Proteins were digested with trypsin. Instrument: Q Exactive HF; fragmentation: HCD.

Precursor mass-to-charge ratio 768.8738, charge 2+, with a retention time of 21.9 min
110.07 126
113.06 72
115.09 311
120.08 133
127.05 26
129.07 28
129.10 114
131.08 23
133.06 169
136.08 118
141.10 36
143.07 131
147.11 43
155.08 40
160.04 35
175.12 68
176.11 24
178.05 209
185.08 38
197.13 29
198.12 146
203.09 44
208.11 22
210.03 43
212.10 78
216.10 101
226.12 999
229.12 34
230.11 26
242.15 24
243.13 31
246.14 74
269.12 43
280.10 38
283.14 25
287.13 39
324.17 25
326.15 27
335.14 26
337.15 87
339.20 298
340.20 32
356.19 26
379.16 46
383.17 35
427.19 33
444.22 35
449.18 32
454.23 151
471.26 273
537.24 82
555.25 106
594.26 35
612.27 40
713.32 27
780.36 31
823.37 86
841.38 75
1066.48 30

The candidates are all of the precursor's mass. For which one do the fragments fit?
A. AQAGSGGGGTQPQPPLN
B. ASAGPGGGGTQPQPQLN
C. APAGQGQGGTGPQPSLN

Candidate B. Match counts for b and y ions: 2 for A, 10 for B and 2 for C.

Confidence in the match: 99%
Labelled peaks: a2 at 131.08, y1 at 133.06, b3-H2O at 212.10, SAG internal at 216.10, AGP internal at 226.12, y2-NH3 at 229.12, b3 at 230.11, y2 at 246.14, b4-H2O at 269.12, AGPG internal at 283.14, b4 at 287.13, PGGGG internal at 326.15, PQL internal at 339.20, y3-H2O at 356.19, PGGGGT internal at 427.19, y4-NH3 at 454.23, y4 at 471.26, b8-H2O at 537.24, b8 at 555.25, b9-H2O at 594.26, b9 at 612.27, b10 at 713.32, b11-H2O at 823.37, b11 at 841.38, b13 at 1066.48